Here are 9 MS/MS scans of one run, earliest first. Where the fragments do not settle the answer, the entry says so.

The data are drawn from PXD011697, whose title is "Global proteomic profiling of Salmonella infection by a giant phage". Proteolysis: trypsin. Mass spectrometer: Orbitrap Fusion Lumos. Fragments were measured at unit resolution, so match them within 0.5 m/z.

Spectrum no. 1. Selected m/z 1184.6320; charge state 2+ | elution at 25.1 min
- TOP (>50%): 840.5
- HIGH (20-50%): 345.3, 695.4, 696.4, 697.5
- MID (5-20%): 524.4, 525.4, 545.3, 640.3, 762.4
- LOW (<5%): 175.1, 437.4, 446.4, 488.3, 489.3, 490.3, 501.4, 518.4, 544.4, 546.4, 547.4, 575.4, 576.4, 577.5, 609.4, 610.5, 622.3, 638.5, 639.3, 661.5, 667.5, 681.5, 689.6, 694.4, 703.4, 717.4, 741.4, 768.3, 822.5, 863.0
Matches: no confident match
Observed mass: 2367.249 Da

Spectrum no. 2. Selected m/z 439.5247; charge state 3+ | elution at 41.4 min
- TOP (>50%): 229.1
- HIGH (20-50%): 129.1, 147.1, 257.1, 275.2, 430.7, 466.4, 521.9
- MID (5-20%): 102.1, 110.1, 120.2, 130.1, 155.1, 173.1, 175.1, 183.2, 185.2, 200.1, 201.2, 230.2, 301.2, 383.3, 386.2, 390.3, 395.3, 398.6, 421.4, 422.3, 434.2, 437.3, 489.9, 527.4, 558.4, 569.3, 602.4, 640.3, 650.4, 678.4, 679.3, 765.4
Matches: {"C[+39.9949]LEAAM[+15.9949]DHDKK": "moderate"}
Observed mass: 1315.552 Da
Identified fragments: 110.1 = immonium H; 147.1 = y1; 229.1 = a2; 257.1 = b2; 275.2 = y2; 390.3 = y3; 395.3 = y6^2; 430.7 = y7^2; 466.4 = y8^2; 521.9 = b9^2 or y9-H2O^2; 527.4 = y4

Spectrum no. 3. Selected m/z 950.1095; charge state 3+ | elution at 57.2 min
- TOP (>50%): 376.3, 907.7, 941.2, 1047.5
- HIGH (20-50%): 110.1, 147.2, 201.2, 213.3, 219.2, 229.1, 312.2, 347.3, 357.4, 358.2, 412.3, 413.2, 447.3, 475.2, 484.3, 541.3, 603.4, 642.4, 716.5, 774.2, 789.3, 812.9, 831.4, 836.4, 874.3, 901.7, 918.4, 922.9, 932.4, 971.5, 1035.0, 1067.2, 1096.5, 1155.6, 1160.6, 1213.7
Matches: {"VEM[+15.9949]VQIVRPEDSMAALEEM[+31.9898]TGHAEK": "low", "VEM[+15.9949]VQIVRPEDSM[+31.9898]AALEEMTGHAEK": "low"}
The fragments leave the site open.
Observed mass: 2847.307 Da
Identified fragments (top candidate): 110.1 = immonium H; 147.2 = y1; 201.2 = a2; 229.1 = b2; 347.3 = y3; 358.2 = b3-H2O; 376.3 = b3; 447.3 = a4; 475.2 = b4; 484.3 = y4; 541.3 = y5; 603.4 = b5; 642.4 = y6; 716.5 = b6 or y13-H2O^2; 874.3 = y23^3; 901.7 = b24^3; 971.5 = b8; 1067.2 = y19^2

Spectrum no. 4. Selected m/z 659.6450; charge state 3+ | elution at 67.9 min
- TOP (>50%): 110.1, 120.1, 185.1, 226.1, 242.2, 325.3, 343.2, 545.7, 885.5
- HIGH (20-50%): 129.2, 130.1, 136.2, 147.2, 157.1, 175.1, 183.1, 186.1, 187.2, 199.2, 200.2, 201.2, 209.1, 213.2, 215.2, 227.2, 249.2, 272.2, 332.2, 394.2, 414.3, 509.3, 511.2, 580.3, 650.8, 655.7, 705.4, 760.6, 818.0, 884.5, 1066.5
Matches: {"AGLTPQVMIDFSHAN[+0.9840]SC[+57.0215]K": "very high"}
Molecular formula: C84H133N23O28S2
Mass error: -0.0 ppm
Observed mass: 1975.913 Da
Residues the ladder does not order: A1-G2, P5-Q6, M8-I9, D10-H13, S16-C17
Identified fragments: 110.1 = immonium H; 120.1 = immonium F; 129.2 = b2; 147.2 = y1; 242.2 = b3; 325.3 = b4-H2O; 343.2 = b4; 394.2 = y3; 509.3 = y4; 545.7 = y14^3; 580.3 = y5; 655.7 = y11^2; 705.4 = y12^2; 760.6 = y13-H2O^2; 818.0 = y14^2; 1066.5 = y9

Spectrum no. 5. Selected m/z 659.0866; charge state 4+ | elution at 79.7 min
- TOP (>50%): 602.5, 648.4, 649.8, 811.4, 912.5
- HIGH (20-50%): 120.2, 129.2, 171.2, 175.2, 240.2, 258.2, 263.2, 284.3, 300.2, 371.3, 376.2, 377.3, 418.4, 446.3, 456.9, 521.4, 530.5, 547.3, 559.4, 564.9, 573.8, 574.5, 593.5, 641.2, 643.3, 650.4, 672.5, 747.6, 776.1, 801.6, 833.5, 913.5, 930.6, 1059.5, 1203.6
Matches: {"M[+15.9949]DIQITHQVTEFDKEELLTGLR with an M+1 precursor": "high"}
Molecular formula: C114H186N30O39S
Observed mass: 2632.317 Da (M+1 peak)
Residues the ladder does not order: M1-D2, Q4-H7, Q8-V9, T10-K14, T19-L21
Identified fragments: 120.2 = immonium F; 175.2 = y1; 263.2 = b2; 376.2 = b3; 446.3 = y4; 559.4 = y5; 593.5 = y15^3; 672.5 = y6; 776.1 = y13^2; 801.6 = y7; 930.6 = y8

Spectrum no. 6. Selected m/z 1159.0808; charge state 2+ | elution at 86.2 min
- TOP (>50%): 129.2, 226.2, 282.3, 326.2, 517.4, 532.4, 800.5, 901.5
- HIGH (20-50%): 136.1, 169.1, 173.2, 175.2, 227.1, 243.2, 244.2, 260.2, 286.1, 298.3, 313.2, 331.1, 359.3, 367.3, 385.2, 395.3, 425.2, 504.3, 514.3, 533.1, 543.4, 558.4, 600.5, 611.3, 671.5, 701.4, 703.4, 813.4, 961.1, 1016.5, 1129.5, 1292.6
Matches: {"SN[+0.9840]GVEPEVVLYLDTPADAATVR": "high"}
Molecular formula: C101H161N25O37
Mass error: -0.6 ppm
Observed mass: 2316.147 Da
Residues the ladder does not order: S1-G3, E5-V8, V9-L10, A16-D17, A18-V21
Identified fragments: 136.1 = immonium Y; 175.2 = y1; 260.2 = b3; 331.1 = a4; 359.3 = b4; 517.4 = y5; 703.4 = y7; 800.5 = y8; 813.4 = b8; 901.5 = y9; 1016.5 = y10; 1129.5 = y11; 1292.6 = y12

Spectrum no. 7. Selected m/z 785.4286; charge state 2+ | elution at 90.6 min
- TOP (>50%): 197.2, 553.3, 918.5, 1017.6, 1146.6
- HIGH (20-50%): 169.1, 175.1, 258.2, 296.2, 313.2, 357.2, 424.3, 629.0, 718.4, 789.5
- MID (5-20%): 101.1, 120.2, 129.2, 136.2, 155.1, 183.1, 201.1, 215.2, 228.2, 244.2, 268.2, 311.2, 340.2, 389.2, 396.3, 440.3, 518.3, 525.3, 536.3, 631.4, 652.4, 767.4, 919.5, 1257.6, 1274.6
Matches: {"[+26.0157]-LGVQEVEASIETLR": "high"}
Mass error: +1.1 ppm
Observed mass: 1568.843 Da
Residues the ladder does not order: L1-G2, T12-L13
Identified fragments: 169.1 = a2; 175.1 = y1; 197.2 = b2; 268.2 = a3; 296.2 = b3; 389.2 = y3; 396.3 = a4; 424.3 = b4; 518.3 = y4; 525.3 = a5; 536.3 = b5-NH3; 553.3 = b5; 629.0 = y11-H2O^2; 631.4 = y5; 652.4 = b6; 718.4 = y6; 789.5 = y7; 918.5 = y8; 919.5 = y8 iso1; 1017.6 = y9; 1146.6 = y10; 1257.6 = y11-NH3; 1274.6 = y11

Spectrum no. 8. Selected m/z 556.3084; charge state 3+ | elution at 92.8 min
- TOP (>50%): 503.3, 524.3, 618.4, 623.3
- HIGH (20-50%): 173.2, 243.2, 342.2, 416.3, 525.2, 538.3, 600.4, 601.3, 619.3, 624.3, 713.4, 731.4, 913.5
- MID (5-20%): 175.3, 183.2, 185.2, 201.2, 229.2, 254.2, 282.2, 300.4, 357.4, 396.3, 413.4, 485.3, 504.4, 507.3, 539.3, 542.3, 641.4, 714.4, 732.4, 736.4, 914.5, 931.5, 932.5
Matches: no confident match
Observed mass: 1665.903 Da

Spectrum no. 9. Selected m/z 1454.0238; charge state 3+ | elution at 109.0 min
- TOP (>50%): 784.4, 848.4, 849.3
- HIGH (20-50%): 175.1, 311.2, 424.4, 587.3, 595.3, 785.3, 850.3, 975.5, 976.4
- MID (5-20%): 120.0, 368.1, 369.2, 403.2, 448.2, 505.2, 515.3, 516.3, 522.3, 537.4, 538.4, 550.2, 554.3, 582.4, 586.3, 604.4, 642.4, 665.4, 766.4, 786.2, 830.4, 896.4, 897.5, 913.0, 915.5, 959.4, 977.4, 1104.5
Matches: {"QASVFAPN[+0.9840]VLILDQNMTLSAFFPSSYFTYQQPGVM[+15.9949]SADR with an M+2 precursor": "very low", "QASVFAPNVLILDQN[+0.9840]MTLSAFFPSSYFTYQQPGVM[+15.9949]SADR with an M+2 precursor": "very low", "QASVFAPNVLILDQNMTLSAFFPSSYFTYQQPGVM[+15.9949]SADR with an M+3 precursor": "very low", "QASVFAPNVLILDQ[+0.9840]NMTLSAFFPSSYFTYQQPGVM[+15.9949]SADR with an M+2 precursor": "very low"}
The extra dalton could be deamidation or an isotope peak.
Observed mass: 4359.050 Da (M+2 peak)
Identified fragments (top candidate): 120.0 = immonium F; 175.1 = y1; 368.1 = b4-H2O; 369.2 = b4-NH3; 448.2 = y4; 515.3 = b5-H2O; 586.3 = b6-H2O; 587.3 = b6-NH3; 595.3 = y5; 604.4 = b6; 830.4 = y8-H2O; 848.4 = y8; 849.3 = y8 iso1; 897.5 = b9-H2O; 915.5 = b9; 959.4 = y9-NH3; 975.5 = y17^2; 976.4 = y9; 977.4 = y9 iso1; 1104.5 = y10